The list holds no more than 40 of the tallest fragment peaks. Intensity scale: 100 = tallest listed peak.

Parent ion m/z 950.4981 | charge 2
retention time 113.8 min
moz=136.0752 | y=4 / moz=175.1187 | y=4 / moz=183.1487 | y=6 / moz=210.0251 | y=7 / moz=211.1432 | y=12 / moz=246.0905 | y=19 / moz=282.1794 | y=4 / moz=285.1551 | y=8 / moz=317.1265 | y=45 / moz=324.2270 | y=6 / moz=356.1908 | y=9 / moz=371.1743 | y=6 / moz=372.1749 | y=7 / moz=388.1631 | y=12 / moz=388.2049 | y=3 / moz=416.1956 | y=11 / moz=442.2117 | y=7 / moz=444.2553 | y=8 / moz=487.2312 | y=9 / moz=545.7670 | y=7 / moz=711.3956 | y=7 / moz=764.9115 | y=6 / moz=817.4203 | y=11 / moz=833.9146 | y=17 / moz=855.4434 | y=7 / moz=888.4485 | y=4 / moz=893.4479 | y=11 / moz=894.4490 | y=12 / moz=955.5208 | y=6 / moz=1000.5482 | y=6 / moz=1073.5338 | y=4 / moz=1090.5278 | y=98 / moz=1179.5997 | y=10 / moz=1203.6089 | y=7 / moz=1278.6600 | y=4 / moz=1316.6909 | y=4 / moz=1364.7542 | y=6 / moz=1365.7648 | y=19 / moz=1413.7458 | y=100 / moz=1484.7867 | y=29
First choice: MNAVAPLIPC[Carbamidomethyl]IVSGGSGTR (confidence 0.90)
PTMs: carbamidomethylation on C10 | Elemental formula: C80H138N24O25S2 | Calculated monoisotopic mass: 1898.9706 Da | Precursor mass error: +5.8 ppm | Intensity explained: 69% | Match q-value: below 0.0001 | Organism: Pseudomonas aeruginosa | Order taken from the database: M1-N2, P9-T18
Fragment annotation: y1 +R = 175.1187 | y11 = 1090.5278 | y11(2+) = 545.7670 | y12 +I = 1203.6089 | y13 +L = 1316.6909 | y14 +P = 1413.7458 | y15 +A = 1484.7867 | b2 +MN = 246.0905 | b3 +A = 317.1265 | b4 +V = 416.1956 | b5 +A = 487.2312 | PL-28 internal = 183.1487 | PL internal = 211.1432 | APL internal = 282.1794 | NAV internal = 285.1551 | PLI internal = 324.2270 | NAVA internal = 356.1908 | IPC[Carbamidomethyl] internal = 371.1743

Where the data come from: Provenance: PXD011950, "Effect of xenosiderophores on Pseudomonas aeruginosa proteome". The sample material stems from Pseudomonas aeruginosa PAO1. Sample conditions: strain: PAO1; material: cell lysate; medium: iron-starvation medium. Protease used: trypsin. The data come from Q Exactive.